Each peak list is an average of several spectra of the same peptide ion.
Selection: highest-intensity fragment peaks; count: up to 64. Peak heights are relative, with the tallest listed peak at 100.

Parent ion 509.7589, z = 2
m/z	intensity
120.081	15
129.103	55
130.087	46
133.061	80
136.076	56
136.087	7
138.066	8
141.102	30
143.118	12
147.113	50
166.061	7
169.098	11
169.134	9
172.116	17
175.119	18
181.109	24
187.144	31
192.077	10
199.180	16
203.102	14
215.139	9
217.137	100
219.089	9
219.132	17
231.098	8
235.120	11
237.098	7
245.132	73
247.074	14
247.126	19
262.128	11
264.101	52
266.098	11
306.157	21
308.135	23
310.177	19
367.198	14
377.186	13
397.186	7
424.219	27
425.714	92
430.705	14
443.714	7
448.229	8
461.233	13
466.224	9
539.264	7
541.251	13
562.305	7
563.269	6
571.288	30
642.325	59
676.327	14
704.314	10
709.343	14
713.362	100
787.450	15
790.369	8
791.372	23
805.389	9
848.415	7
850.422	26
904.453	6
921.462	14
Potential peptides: {"PAHAAFGGYK": "99%"}
Modifications: none | Bonds covered: 9 of 9 | Protein match: Aldehyde dehydrogenase B (aldB, P37685) | Organism: Escherichia coli
Fragment annotation: 120.081 = imm(F); 129.103 = y1-H2O; 130.087 = y1-NH3; 136.076 = imm(Y); 141.102 = a2; 147.113 = y1; 169.098 = b2; 306.157 = b3; 310.177 = y2; 367.198 = y3; 424.219 = y4; 425.714 = y8 2+; 448.229 = b5; 461.233 = y9 2+; 571.288 = y5; 642.325 = y6; 709.343 = b8; 713.362 = y7; 850.422 = y8; 921.462 = y9

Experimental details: The sample analysed here came from Escherichia coli. Precursor fragmentation: HCD.